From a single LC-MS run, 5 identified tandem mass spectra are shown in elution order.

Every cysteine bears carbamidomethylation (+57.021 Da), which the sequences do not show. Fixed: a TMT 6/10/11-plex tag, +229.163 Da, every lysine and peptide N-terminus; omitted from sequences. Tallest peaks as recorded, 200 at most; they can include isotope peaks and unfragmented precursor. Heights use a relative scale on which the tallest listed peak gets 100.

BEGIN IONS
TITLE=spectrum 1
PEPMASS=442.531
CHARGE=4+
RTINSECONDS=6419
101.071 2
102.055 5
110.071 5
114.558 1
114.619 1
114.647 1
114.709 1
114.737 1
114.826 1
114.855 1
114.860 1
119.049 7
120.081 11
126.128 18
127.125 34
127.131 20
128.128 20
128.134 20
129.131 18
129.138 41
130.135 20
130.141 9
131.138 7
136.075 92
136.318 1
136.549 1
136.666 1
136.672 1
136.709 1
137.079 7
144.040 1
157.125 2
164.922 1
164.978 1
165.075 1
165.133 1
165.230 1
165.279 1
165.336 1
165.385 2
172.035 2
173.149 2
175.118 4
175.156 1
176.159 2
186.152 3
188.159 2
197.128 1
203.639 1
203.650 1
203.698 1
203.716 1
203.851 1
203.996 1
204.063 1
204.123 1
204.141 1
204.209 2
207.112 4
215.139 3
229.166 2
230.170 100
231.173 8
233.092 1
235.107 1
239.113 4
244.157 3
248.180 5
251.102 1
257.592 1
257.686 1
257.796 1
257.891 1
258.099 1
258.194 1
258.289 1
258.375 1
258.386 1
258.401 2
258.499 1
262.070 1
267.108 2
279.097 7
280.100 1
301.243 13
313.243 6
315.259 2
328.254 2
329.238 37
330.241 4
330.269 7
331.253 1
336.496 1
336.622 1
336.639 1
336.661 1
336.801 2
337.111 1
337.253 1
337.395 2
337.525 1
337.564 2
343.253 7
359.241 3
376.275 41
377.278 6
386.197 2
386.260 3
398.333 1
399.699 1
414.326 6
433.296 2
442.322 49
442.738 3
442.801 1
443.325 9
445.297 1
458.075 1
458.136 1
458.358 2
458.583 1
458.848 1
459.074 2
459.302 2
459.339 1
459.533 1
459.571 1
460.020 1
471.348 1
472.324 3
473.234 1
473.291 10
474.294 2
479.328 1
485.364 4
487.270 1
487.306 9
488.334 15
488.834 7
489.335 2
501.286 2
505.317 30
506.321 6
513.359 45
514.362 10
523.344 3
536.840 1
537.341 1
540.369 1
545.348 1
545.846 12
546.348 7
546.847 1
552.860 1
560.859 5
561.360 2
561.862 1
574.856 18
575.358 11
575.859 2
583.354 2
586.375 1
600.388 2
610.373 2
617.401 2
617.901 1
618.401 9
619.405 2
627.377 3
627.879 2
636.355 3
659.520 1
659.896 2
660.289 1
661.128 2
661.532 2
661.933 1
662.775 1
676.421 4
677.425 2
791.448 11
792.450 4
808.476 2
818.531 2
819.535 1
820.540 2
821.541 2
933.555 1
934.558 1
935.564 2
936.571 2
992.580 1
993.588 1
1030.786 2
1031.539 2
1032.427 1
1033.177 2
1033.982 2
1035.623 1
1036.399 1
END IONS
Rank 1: VLAYDKLEK with an M+1 precursor
Assignment confidence: 99%
Modifications: only the fixed ones
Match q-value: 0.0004
Protein: Myosin-10 (Myh10, Q61879)
Observed mass: 1766.095 Da (M+1 peak)
Assignments:
- imm. E, 102.055
- reporter, 126.128
- reporter, 127.125
- reporter, 127.131
- reporter, 128.128
- reporter, 128.134
- reporter, 129.131
- reporter, 129.138
- reporter, 130.135
- reporter, 130.141
- reporter, 131.138
- imm. Y, 136.075
- int(AY-CO), 207.112
- intact tag, 230.170
- intact tag M+1, 231.173
- int(AY), 235.107
- y2-H2O²⁺, 244.157
- int(YD-CO), 251.102
- int(YD), 279.097
- int(YD) M+1, 280.100
- a1, 301.243
- b1, 329.238
- b1 M+1, 330.241
- y1, 376.275
- y1 M+1, 377.278
- a2, 414.326
- int(DK-CO), 445.297
- int(KL), 471.348
- int(DK), 473.291
- int(DK) M+1, 474.294
- y4-H2O²⁺, 479.328
- a3, 485.364
- y2-H2O, 487.306
- y4²⁺, 488.334
- y4²⁺ M+1, 488.834
- y4²⁺ M+2, 489.335
- y2, 505.317
- y2 M+1, 506.321
- b3, 513.359
- b3 M+1, 514.362
- y5-H2O²⁺, 536.840
- y5-H2O²⁺ M+1, 537.341
- y5²⁺, 545.846
- y5²⁺ M+1, 546.348
- y5²⁺ M+2, 546.847
- b6²⁺, 574.856
- b6²⁺ M+1, 575.358
- b6²⁺ M+2, 575.859
- int(DKL), 586.375
- y3-H2O, 600.388
- y3, 618.401
- y3 M+1, 619.405
- y6²⁺, 627.377
- y6²⁺ M+1, 627.879
- int(YDK), 636.355
- b4, 676.421
- b4 M+1, 677.425
- b5, 791.448
- b5 M+1, 792.450

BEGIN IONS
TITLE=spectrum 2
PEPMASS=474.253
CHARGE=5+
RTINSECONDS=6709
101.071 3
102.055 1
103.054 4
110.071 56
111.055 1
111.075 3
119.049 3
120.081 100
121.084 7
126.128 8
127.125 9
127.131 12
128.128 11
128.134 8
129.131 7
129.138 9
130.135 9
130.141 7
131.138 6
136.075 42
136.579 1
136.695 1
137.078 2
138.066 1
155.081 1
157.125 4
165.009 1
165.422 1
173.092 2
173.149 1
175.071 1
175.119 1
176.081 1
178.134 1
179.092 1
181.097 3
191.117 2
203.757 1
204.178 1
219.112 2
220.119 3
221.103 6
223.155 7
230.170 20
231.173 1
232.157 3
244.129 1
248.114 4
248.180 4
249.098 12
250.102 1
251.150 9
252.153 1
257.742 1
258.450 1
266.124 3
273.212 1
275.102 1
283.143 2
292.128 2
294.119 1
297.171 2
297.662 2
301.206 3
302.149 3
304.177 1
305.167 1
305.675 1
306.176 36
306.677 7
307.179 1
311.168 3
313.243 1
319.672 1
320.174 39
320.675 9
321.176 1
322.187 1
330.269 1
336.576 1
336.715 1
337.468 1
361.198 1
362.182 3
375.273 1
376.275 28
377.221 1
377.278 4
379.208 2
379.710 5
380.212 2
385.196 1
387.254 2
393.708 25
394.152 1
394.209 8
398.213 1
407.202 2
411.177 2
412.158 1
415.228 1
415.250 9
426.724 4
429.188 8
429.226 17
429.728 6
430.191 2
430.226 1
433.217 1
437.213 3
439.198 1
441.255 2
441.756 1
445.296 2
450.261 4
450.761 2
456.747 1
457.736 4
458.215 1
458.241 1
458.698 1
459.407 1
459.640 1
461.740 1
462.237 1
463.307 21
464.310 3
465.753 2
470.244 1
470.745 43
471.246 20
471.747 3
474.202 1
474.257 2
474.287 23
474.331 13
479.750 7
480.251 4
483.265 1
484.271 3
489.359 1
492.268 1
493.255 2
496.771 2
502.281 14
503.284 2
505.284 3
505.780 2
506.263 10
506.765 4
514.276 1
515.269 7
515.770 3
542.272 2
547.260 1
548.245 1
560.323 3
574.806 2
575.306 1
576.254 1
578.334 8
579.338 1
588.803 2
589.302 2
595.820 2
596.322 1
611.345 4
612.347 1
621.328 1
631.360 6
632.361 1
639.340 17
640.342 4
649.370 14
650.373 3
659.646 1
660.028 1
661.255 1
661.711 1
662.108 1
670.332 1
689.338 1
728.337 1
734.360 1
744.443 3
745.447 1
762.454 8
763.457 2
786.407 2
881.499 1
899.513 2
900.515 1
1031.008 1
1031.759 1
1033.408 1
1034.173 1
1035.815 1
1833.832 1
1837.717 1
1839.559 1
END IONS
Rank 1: ANSHFATAFYQHLADSK with an M+1 precursor
Assignment confidence: 99%
Modifications: only the fixed ones
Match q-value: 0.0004
Protein: Antithrombin-III (SERPINC1, P41361)
Observed mass: 2366.229 Da (M+1 peak)
Assignments:
- imm. Q, 101.071
- imm. H, 110.071
- imm. H M+1, 111.075
- imm. F, 120.081
- imm. F M+1, 121.084
- reporter, 126.128
- reporter, 127.125
- reporter, 127.131
- reporter, 128.128
- reporter, 128.134
- reporter, 129.131
- reporter, 129.138
- reporter, 130.135
- reporter, 130.141
- reporter, 131.138
- imm. Y, 136.075
- imm. Y M+1, 137.078
- int(AT-H2O), 155.081
- int(AT), 173.092
- int(FA-CO), 191.117
- int(FA), 219.112
- y2-H2O²⁺, 223.155
- intact tag, 230.170
- intact tag M+1, 231.173
- y2²⁺, 232.157
- int(ATA), 244.129
- int(HL), 251.150
- int(HL) M+1, 252.153
- int(QH), 266.124
- a1, 273.212
- int(YQ), 292.128
- b1, 301.206
- b4-H2O²⁺, 311.168
- b4²⁺, 320.174
- b4²⁺ M+1, 320.675
- b4²⁺ M+2, 321.176
- int(HLA), 322.187
- y1, 376.275
- y1 M+1, 377.278
- int(QHL), 379.208
- b5-NH3²⁺, 385.196
- a2, 387.254
- b5²⁺, 393.708
- b5²⁺ M+1, 394.209
- b2, 415.250
- int(YQH), 429.188
- b6²⁺, 429.226
- b6²⁺ M+1, 429.728
- int(YQH) M+1, 430.191
- b6²⁺ M+2, 430.226
- int(HLAD), 437.213
- int(FYQ), 439.198
- y6-H2O²⁺, 441.255
- y6-H2O²⁺ M+1, 441.756
- y2-H2O, 445.296
- y6²⁺, 450.261
- y6²⁺ M+1, 450.761
- y2, 463.307
- y2 M+1, 464.310
- b7-H2O²⁺, 470.745
- b7-H2O²⁺ M+1, 471.246
- b7-H2O²⁺ M+2, 471.747
- b7²⁺, 479.750
- b7²⁺ M+1, 480.251
- b3-H2O, 484.271
- b3, 502.281
- b3 M+1, 503.284
- y7-H2O²⁺, 505.284
- y7-NH3²⁺, 505.780
- b8-H2O²⁺, 506.263
- b8-H2O²⁺ M+1, 506.765
- b8²⁺, 515.269
- b8²⁺ M+1, 515.770
- int(YQHL), 542.272
- y3-H2O, 560.323
- int(FYQH), 576.254
- y3, 578.334
- y3 M+1, 579.338
- b9²⁺, 588.803
- b9²⁺ M+1, 589.302
- y8²⁺, 595.820
- y8²⁺ M+1, 596.322
- a4, 611.345
- a4 M+1, 612.347
- b4-H2O, 621.328
- y4-H2O, 631.360
- y4-H2O M+1, 632.361
- b4, 639.340
- b4 M+1, 640.342
- y4, 649.370
- y4 M+1, 650.373
- b10²⁺, 670.332
- b11²⁺, 734.360
- y5-H2O, 744.443
- y5-H2O M+1, 745.447
- y5, 762.454
- y5 M+1, 763.457
- b5, 786.407
- y6-H2O, 881.499
- y6, 899.513
- y6 M+1, 900.515

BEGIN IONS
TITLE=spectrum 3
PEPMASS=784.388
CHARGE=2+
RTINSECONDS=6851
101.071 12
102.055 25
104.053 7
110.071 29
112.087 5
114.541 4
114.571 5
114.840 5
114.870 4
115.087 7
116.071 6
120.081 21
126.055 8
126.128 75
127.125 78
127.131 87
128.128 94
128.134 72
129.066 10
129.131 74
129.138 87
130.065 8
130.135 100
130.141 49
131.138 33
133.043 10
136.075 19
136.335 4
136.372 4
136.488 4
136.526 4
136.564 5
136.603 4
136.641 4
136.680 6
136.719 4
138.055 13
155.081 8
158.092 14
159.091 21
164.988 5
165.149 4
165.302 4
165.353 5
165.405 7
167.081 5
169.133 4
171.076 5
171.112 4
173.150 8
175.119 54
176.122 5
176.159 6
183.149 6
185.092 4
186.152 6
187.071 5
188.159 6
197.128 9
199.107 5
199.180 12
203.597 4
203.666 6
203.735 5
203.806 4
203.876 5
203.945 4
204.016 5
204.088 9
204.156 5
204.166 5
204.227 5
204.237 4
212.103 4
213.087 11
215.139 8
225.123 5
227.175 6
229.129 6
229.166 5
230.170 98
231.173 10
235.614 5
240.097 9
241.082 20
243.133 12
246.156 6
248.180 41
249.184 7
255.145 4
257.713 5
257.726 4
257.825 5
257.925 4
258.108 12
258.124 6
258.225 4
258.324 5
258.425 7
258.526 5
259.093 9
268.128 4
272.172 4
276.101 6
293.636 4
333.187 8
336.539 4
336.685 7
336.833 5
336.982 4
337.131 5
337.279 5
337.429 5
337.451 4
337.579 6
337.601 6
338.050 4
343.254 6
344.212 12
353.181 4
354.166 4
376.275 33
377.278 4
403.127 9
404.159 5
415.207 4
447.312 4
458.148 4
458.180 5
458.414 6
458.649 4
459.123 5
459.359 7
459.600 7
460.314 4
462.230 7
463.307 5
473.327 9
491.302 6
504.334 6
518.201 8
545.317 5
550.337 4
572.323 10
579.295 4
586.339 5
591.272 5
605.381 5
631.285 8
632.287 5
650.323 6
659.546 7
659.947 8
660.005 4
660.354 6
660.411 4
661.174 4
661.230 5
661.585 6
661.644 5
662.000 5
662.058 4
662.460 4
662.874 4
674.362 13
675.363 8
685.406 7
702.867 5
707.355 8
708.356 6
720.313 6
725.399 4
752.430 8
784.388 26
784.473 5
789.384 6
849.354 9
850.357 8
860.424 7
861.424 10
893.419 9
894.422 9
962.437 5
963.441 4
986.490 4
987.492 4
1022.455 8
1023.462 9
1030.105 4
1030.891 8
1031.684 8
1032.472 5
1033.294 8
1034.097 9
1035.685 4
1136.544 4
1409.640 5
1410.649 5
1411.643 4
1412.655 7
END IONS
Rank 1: NTFDADELWAR with an M+1 precursor
Assignment confidence: 99%
Modifications: only the fixed ones
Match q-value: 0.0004
Protein: Unconventional prefoldin RPB5 interactor (Uri1, Q3TLD5)
Observed mass: 1566.761 Da (M+1 peak)
Assignments:
- imm. E, 102.055
- imm. R-NH3, 112.087
- imm. F, 120.081
- reporter, 126.128
- reporter, 127.125
- reporter, 127.131
- reporter, 128.128
- reporter, 128.134
- reporter, 129.131
- reporter, 129.138
- reporter, 130.135
- reporter, 130.141
- reporter, 131.138
- y1-NH3, 158.092
- imm. W, 159.091
- y1, 175.119
- y1 M+1, 176.122
- y2-NH3, 229.129
- intact tag, 230.170
- intact tag M+1, 231.173
- y2, 246.156
- b1, 344.212
- y3-NH3, 415.207
- y4, 545.317
- y5, 674.362
- y5 M+1, 675.363
- b4, 707.355
- b4 M+1, 708.356
- y6, 789.384
- y7, 860.424
- y7 M+1, 861.424
- b6, 893.419
- b6 M+1, 894.422
- b7, 1022.455
- b7 M+1, 1023.462

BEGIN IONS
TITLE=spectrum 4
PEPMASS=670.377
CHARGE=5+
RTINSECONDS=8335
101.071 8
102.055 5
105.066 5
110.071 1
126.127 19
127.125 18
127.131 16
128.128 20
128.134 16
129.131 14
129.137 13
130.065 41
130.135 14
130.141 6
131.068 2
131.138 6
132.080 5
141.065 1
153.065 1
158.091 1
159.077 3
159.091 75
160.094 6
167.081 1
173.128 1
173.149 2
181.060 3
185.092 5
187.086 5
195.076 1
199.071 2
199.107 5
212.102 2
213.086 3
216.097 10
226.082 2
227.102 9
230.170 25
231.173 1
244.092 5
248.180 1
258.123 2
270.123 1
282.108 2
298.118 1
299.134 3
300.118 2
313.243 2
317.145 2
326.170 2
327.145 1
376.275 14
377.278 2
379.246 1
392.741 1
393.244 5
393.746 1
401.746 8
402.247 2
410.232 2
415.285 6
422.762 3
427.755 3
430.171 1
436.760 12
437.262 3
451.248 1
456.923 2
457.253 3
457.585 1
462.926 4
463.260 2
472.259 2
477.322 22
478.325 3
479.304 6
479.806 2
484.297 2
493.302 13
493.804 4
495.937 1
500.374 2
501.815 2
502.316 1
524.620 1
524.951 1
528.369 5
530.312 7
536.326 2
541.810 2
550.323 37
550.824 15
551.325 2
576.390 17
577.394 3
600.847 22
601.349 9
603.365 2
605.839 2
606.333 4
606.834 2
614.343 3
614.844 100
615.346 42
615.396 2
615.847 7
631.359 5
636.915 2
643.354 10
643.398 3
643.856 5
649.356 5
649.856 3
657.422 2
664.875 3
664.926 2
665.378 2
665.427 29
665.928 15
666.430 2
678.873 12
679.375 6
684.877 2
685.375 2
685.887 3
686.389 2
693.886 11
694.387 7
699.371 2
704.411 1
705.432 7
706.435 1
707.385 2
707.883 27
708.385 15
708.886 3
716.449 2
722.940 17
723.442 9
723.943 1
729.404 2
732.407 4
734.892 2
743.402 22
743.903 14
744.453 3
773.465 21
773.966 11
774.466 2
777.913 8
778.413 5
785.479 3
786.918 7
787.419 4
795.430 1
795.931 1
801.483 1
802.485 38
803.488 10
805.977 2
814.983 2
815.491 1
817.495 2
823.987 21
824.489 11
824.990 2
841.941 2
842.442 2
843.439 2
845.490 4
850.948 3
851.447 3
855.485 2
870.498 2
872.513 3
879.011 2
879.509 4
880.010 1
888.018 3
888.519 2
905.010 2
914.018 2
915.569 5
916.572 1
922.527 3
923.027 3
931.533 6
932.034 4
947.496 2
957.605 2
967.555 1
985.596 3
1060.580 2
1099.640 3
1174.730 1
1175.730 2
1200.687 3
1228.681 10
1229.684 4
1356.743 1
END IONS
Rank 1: RSALQSINEWASQTTDGKLPEVTK with an M+1 precursor
Assignment confidence: 99%
Modifications: only the fixed ones
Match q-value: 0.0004
Protein: Serpin H1 (Serpinh1, P19324)
Observed mass: 3346.849 Da (M+1 peak)
Assignments:
- imm. Q, 101.071
- imm. E, 102.055
- reporter, 126.127
- reporter, 127.125
- reporter, 127.131
- reporter, 128.128
- reporter, 128.134
- reporter, 129.131
- reporter, 129.137
- reporter, 130.135
- reporter, 130.141
- reporter, 131.138
- int(SA-H2O), 141.065
- int(SA), 159.077
- imm. W, 159.091
- imm. W M+1, 160.094
- int(PE-CO), 199.107
- int(QS), 216.097
- int(NE-H2O), 226.082
- int(PE), 227.102
- intact tag, 230.170
- intact tag M+1, 231.173
- int(NE), 244.092
- int(WA), 258.123
- int(SQT-H2O), 299.134
- int(SQT), 317.145
- int(PEV), 326.170
- y1, 376.275
- y1 M+1, 377.278
- y5-H2O²⁺, 392.741
- b5²⁺, 393.244
- b5²⁺ M+1, 393.746
- y5²⁺, 401.746
- y5²⁺ M+1, 402.247
- int(GK), 415.285
- b6-H2O²⁺, 427.755
- int(NEW), 430.171
- b6²⁺, 436.760
- b6²⁺ M+1, 437.262
- y2, 477.322
- y2 M+1, 478.325
- b7-H2O²⁺, 484.297
- b7²⁺, 493.302
- b7²⁺ M+1, 493.804
- int(GKL), 528.369
- int(DGK), 530.312
- b8-NH3²⁺, 541.810
- b8²⁺, 550.323
- b8²⁺ M+1, 550.824
- b8²⁺ M+2, 551.325
- y3, 576.390
- y3 M+1, 577.394
- b9-H2O²⁺, 605.839
- b9-NH3²⁺, 606.333
- b9-NH3²⁺ M+1, 606.834
- b9²⁺, 614.844
- b9²⁺ M+1, 615.346
- b9²⁺ M+2, 615.847
- int(TDGK), 631.359
- y7²⁺, 636.915
- int(DGKL), 643.398
- b4, 657.422
- y8²⁺, 665.427
- y8²⁺ M+1, 665.928
- y8²⁺ M+2, 666.430
- b10-NH3²⁺, 699.371
- y4, 705.432
- y4 M+1, 706.435
- b10²⁺, 707.883
- b10²⁺ M+1, 708.385
- b10²⁺ M+2, 708.886
- y9²⁺, 722.940
- y9²⁺ M+1, 723.442
- y9²⁺ M+2, 723.943
- b11-NH3²⁺, 734.892
- b11²⁺, 743.402
- b11²⁺ M+1, 743.903
- y10²⁺, 773.465
- y10²⁺ M+1, 773.966
- y10²⁺ M+2, 774.466
- b12-H2O²⁺, 777.913
- b12-H2O²⁺ M+1, 778.413
- b5, 785.479
- b12²⁺, 786.918
- b12²⁺ M+1, 787.419
- y5, 802.485
- y5 M+1, 803.488
- y11-H2O²⁺, 814.983
- y11-H2O²⁺ M+1, 815.491
- y11²⁺, 823.987
- y11²⁺ M+1, 824.489
- y11²⁺ M+2, 824.990
- b13-H2O²⁺, 841.941
- b13-H2O²⁺ M+1, 842.442
- b13²⁺, 850.948
- b13²⁺ M+1, 851.447
- b6-NH3, 855.485
- b6, 872.513
- y12-H2O²⁺, 879.011
- y12-NH3²⁺, 879.509
- y12-NH3²⁺ M+1, 880.010
- y12²⁺, 888.018
- y12²⁺ M+1, 888.519
- y6, 915.569
- y6 M+1, 916.572
- y13-H2O²⁺, 922.527
- y13-H2O²⁺ M+1, 923.027
- y13²⁺, 931.533
- y13²⁺ M+1, 932.034
- a7, 957.605
- b7, 985.596
- b8, 1099.640
- a9, 1200.687
- b9, 1228.681
- b9 M+1, 1229.684

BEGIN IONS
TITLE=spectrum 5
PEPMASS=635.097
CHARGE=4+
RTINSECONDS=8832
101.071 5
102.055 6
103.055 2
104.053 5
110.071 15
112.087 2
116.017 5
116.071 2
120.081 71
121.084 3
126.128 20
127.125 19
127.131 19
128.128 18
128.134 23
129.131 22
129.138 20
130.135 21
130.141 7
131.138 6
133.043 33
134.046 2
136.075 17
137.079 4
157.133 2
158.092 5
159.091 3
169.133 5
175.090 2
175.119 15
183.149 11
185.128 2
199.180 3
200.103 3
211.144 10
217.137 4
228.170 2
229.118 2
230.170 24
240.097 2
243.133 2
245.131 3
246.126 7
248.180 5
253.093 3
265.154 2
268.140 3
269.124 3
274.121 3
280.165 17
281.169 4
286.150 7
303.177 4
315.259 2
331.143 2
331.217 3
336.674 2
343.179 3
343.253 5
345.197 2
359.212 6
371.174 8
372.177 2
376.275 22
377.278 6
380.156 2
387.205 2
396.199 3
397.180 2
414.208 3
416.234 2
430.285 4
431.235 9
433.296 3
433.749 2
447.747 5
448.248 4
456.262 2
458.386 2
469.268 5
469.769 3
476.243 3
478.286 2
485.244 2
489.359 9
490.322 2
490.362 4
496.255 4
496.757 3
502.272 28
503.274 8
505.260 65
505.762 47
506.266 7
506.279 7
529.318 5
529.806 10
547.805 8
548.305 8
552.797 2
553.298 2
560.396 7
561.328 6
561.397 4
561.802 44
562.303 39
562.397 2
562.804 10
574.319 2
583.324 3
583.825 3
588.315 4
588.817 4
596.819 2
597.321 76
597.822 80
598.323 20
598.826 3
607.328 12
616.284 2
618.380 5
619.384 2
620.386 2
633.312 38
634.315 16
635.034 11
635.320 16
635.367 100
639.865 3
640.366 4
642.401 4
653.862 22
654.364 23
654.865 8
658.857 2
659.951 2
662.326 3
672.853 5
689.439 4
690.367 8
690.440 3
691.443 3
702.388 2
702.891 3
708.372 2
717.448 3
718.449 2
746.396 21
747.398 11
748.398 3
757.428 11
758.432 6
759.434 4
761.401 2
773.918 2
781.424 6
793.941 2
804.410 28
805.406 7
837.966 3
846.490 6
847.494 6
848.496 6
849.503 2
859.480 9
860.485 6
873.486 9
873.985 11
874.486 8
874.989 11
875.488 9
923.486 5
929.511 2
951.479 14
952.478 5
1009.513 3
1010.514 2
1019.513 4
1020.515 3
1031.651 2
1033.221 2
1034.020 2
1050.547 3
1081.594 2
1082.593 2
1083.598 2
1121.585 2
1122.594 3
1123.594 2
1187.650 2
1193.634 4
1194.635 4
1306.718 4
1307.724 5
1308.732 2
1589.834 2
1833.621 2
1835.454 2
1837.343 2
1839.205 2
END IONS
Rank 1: DALLDHDLALPLCLLMAQQR with an M+2 precursor
Assignment confidence: 99%
Modifications: only the fixed ones
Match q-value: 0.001
Observed mass: 2536.359 Da (M+2 peak)
Assignments:
- imm. Q, 101.071
- imm. M, 104.053
- imm. H, 110.071
- imm. R-NH3, 112.087
- reporter, 126.128
- reporter, 127.125
- reporter, 127.131
- reporter, 128.128
- reporter, 128.134
- reporter, 129.131
- reporter, 129.138
- reporter, 130.135
- reporter, 130.141
- reporter, 131.138
- imm. C(cam), 133.043
- imm. C(cam) M+1, 134.046
- int(AL-CO), 157.133
- y1-NH3, 158.092
- y1, 175.119
- int(LP-CO), 183.149
- int(AL), 185.128
- int(AQ), 200.103
- int(LP), 211.144
- int(LM-CO), 217.137
- int(LD), 229.118
- intact tag, 230.170
- int(LM), 245.131
- int(LC-CO), 246.126
- int(DH), 253.093
- int(LC), 274.121
- y2-NH3, 286.150
- y2, 303.177
- int(MAQ), 331.143
- b1, 345.197
- int(PLC), 371.174
- int(PLC) M+1, 372.177
- int(LCL), 387.205
- y3-NH3, 414.208
- b2, 416.234
- y3, 431.235
- b6²⁺, 447.747
- b6²⁺ M+1, 448.248
- y4-NH3, 485.244
- b7-H2O²⁺, 496.255
- b7-H2O²⁺ M+1, 496.757
- y4, 502.272
- y4 M+1, 503.274
- b7²⁺, 505.260
- b7²⁺ M+1, 505.762
- b7²⁺ M+2, 506.266
- b3, 529.318
- b8-H2O²⁺, 552.797
- b8-H2O²⁺ M+1, 553.298
- b8²⁺, 561.802
- b8²⁺ M+1, 562.303
- b8²⁺ M+2, 562.804
- b9-H2O²⁺, 588.315
- b9-H2O²⁺ M+1, 588.817
- b9²⁺, 597.321
- b9²⁺ M+1, 597.822
- b9²⁺ M+2, 598.323
- b9²⁺ M+3, 598.826
- y5-NH3, 616.284
- y5, 633.312
- y5 M+1, 634.315
- y5 M+2, 635.320
- b4, 642.401
- b10²⁺, 653.862
- b10²⁺ M+1, 654.364
- b10²⁺ M+2, 654.865
- b11²⁺, 702.388
- b11²⁺ M+1, 702.891
- y6, 746.396
- y6 M+1, 747.398
- y6 M+2, 748.398
- b5, 757.428
- b5 M+1, 758.432
- b5 M+2, 759.434
- y7, 859.480
- y7 M+1, 860.485
- b7, 1009.513
- b7 M+1, 1010.514
- y8, 1019.513
- y8 M+1, 1020.515
- b8, 1122.594
- b8 M+1, 1123.594
- b9, 1193.634
- b9 M+1, 1194.635
- b10, 1306.718
- b10 M+1, 1307.724
- b10 M+2, 1308.732

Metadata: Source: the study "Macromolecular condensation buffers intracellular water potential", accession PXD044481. Origin (species): Mus musculus. Experimental condition: material: primary lung fibroblasts; tmt channels: control, hypoosmotic, hyperosmotic, low temperature, high temperature (duplicates) mixed in one run. Proteolysis: trypsin. Instrument: Q Exactive (fragmentation by HCD).